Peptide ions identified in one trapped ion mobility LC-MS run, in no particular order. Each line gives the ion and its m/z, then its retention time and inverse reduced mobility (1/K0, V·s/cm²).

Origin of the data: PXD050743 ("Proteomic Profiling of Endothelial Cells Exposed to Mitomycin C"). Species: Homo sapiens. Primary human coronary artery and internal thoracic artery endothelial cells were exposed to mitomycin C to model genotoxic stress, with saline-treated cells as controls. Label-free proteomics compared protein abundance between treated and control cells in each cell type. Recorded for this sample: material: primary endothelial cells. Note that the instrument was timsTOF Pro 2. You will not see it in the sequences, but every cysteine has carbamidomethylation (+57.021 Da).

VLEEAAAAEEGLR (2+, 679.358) RT 24.1 min; 1/K0 = 0.945
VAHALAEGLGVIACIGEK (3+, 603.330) RT 48.4 min; 1/K0 = 0.831
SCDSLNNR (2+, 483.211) RT 6.1 min; 1/K0 = 0.798
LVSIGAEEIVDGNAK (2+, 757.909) RT 34.3 min; 1/K0 = 1.012
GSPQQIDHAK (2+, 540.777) RT 5.9 min; 1/K0 = 0.856
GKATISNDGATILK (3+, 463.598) RT 17.3 min; 1/K0 = 0.737
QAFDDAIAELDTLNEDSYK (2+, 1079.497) RT 53.3 min; 1/K0 = 1.180
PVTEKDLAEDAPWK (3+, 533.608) RT 28.5 min; 1/K0 = 0.804
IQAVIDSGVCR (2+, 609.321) RT 19.9 min; 1/K0 = 0.900
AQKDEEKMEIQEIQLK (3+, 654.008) RT 25.2 min; 1/K0 = 0.914
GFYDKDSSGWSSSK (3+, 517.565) RT 15.5 min; 1/K0 = 0.741
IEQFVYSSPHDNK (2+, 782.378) RT 17.1 min; 1/K0 = 1.052
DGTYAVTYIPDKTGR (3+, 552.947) RT 23.3 min; 1/K0 = 0.842
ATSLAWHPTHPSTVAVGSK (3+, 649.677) RT 21.3 min; 1/K0 = 0.871
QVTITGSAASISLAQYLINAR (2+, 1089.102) RT 58.9 min; 1/K0 = 1.245
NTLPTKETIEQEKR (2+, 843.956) RT 11.1 min; 1/K0 = 1.067
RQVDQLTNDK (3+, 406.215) RT 7.6 min; 1/K0 = 0.697
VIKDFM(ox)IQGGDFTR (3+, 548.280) RT 30.5 min; 1/K0 = 0.778